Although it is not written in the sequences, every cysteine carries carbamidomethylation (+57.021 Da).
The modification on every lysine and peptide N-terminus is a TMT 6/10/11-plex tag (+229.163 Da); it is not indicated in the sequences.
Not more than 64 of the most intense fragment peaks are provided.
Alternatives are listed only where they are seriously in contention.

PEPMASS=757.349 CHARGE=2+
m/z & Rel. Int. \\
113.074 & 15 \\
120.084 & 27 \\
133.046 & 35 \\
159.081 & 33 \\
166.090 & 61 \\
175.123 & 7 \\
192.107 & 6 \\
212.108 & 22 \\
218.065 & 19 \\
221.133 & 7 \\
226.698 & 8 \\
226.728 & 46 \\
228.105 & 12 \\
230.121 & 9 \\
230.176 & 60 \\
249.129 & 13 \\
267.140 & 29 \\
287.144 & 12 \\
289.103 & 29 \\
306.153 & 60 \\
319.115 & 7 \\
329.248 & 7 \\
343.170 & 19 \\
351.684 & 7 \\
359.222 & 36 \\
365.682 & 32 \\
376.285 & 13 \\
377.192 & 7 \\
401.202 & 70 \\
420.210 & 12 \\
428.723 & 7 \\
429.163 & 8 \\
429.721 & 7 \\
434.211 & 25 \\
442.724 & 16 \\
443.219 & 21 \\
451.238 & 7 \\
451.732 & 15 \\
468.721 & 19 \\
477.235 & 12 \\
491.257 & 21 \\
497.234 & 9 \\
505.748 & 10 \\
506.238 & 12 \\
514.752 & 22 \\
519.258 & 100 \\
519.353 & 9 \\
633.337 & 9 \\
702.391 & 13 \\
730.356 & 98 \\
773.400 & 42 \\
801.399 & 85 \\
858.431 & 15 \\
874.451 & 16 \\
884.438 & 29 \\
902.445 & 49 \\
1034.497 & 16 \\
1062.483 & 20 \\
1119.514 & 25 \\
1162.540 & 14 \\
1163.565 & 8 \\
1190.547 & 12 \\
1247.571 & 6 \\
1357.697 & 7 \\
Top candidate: ECPNATCGAGTF
Confidence: almost certain
PTMs: only the fixed ones; Intensity explained: 68%; Backbone bonds with an ion: 10 of 11; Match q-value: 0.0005; Order taken from the database: P3-N4
Labelled peaks: {"166.09": "y1+", "267.14": "y2+", "359.22": "b1+", "519.26": "b2+", "730.36": "b4+", "801.40": "b5+", "902.45": "b6+", "1062.48": "b7+", "1119.51": "b8+", "1190.55": "b9+", "1247.57": "b10+", "249.13": "y2-H2O+", "306.15": "y3-H2O+", "377.19": "y4-H2O+", "434.21": "y5-H2O+", "884.44": "b6-H2O+", "491.26": "a2+", "773.40": "a5+", "874.45": "a6+", "1034.50": "a7+", "1162.54": "a9+", "159.08": "int. GT", "212.11": "int. PN", "218.07": "int. CG", "230.12": "int. AGT", "287.14": "int. NAT", "289.10": "int. CGA", "319.12": "int. TCG", "120.08": "Imm-F", "133.05": "Imm-C(cam)", "230.18": "intact tag"}

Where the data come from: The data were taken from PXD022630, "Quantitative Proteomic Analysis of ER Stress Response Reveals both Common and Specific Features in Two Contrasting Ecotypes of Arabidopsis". Material from Arabidopsis thaliana was analysed. The sample: material: whole seedlings. Protein cleavage by trypsin. Fragmentation: HCD; instrument: Q Exactive.